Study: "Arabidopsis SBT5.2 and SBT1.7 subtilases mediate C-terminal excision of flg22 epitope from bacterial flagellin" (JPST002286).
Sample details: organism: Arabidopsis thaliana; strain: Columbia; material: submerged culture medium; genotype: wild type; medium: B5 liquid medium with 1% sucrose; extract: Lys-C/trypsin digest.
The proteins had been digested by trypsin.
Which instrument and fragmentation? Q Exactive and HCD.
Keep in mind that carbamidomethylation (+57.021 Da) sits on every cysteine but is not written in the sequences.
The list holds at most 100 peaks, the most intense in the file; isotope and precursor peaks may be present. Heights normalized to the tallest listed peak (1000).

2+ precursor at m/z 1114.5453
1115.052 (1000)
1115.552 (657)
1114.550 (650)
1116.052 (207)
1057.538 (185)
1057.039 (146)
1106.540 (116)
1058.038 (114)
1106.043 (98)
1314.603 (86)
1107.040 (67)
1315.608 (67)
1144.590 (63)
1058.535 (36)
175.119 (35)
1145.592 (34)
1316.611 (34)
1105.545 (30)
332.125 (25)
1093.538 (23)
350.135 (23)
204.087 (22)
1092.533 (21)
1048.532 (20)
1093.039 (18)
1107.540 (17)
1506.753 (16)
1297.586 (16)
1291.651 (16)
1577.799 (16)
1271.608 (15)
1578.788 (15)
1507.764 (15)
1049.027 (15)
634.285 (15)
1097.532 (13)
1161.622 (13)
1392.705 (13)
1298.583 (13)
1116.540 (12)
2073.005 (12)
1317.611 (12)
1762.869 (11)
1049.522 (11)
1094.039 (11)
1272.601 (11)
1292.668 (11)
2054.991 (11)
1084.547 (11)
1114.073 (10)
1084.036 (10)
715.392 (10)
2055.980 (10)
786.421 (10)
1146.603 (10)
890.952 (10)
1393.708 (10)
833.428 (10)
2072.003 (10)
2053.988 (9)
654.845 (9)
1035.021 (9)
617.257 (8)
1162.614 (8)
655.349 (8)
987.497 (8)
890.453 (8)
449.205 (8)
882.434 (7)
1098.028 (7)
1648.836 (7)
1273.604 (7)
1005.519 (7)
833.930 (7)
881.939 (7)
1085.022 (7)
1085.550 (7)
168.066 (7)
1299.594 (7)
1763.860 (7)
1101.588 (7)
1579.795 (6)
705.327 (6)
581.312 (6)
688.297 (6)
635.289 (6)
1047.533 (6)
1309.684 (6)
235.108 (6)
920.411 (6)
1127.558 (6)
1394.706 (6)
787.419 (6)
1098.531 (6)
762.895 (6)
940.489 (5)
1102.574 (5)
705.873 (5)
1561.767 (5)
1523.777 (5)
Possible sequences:
1) DSFVNAANTFPNFANSVTRR (secure)
Chemical formula: C97H146N30O31
Calculated monoisotopic mass: 2227.0770 Da
Matched intensity: 87%
Neutral mass: 2227.076 Da
Residues whose order the peaks leave open: S2-F3, N8-T9, P11-R19
Assigned peaks:
y1: 175.12
y10: 1161.62
y10^2: 581.31
y11^2: 654.85
y13: 1523.78
y15^2: 833.43
y16^2: 890.45
y19^2: 1057.04
b3: 350.14
b4: 449.21
b6: 634.29
b7: 705.33
b9: 920.41
b19: 2053.99
y6-17: 715.39
y7-17: 786.42
y9-17: 1047.53
y10-17: 1144.59
y11-17: 1291.65
y12-17: 1392.71
y13-17: 1506.75
y14-17: 1577.80
y15-17: 1648.84
y16-17: 1762.87
y16-17^2: 881.94
y19-17^2: 1048.53
b3-18: 332.13
b6-17: 617.26
b7-17: 688.30
parent-18^2: 1105.55
parent-17^2: 1106.04
parent^2: 1114.55
SF internal: 235.11
b6+i: 635.29
y11^2+i: 655.35
y7-17+i: 787.42
y15^2+i: 833.93
y16-17^2+i: 882.43
y16^2+i: 890.95
y19-17^2+i: 1049.03
y19-17^2+2i: 1049.52
y19^2+i: 1057.54
y19^2+2i: 1058.04
y19^2+3i: 1058.54
parent-17^2+i: 1106.54
parent-17^2+2i: 1107.04
parent-17^2+3i: 1107.54
parent^2+i: 1115.05
parent^2+2i: 1115.55
parent^2+3i: 1116.05
y10-17+i: 1145.59
y10-17+2i: 1146.60
y12-17+i: 1393.71
y12-17+2i: 1394.71
y13-17+i: 1507.76
y16-17+i: 1763.86
b19+i: 2054.99
b19+2i: 2055.98